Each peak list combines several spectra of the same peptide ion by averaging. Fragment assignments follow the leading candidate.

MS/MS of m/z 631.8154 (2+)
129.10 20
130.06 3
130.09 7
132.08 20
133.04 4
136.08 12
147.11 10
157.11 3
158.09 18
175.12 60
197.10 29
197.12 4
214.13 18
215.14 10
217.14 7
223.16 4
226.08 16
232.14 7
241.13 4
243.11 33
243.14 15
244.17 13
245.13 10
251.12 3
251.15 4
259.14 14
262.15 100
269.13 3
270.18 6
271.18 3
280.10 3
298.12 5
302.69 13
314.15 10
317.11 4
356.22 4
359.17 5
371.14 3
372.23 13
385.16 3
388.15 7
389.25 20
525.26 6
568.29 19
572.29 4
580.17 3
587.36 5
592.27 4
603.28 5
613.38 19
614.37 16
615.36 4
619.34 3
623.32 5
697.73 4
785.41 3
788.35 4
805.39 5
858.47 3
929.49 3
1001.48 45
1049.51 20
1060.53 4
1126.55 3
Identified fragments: 175.12: y1 +R | 262.15: y2 +S | 592.27: y5 +NTD | 805.39: y7 +NV | 1049.51: y9 +PF | 525.26: y9²⁺ | 214.13: b2 +GR | 572.29: b5 +PFN | 785.41: b7 +VN | 1001.48: b9 +TD | 157.11: y1-H2O | 158.09: y1-NH3 | 245.13: y2-NH3 | 359.17: y3-H2O | 788.35: y7-NH3 | 197.10: b2-NH3
Rank 1: GRPFNVNTDSR
Posterior probability: 0.99
Bond coverage: 7 of 10
Residues whose order the peaks leave open: G1-R2, P3-F4, T8-D9

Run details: Species: Escherichia coli. Method used for fragmentation: HCD.